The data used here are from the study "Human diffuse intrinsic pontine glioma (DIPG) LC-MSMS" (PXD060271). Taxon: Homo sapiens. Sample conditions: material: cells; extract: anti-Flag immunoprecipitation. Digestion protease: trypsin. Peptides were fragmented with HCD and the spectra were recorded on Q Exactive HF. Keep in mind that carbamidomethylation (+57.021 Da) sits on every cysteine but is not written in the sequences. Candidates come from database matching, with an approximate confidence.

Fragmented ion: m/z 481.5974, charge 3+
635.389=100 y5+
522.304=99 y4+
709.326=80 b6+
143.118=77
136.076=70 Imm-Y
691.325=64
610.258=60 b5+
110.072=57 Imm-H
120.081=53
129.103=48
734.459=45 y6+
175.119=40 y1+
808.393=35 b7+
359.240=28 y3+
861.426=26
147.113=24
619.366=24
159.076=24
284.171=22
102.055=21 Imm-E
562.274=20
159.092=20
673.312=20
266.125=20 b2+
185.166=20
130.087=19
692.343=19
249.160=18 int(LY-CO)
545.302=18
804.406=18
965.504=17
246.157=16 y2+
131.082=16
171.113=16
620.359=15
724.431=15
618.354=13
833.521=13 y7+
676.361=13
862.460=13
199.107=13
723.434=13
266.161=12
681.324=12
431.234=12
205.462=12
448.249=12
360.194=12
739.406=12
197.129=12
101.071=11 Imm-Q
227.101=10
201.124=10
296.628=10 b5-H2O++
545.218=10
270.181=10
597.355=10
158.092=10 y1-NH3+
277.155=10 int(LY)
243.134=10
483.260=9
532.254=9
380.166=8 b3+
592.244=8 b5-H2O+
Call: HQNTEVVLYLAR
Assignment confidence: 0.99
Molecular formula: C64H103N19O19
Calculated mass: 1441.7678 Da
Explained intensity: 48%
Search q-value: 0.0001
Organism: Homo sapiens
Measured neutral mass: 1441.770 Da
Order taken from the database: H1-Q2, T4-E5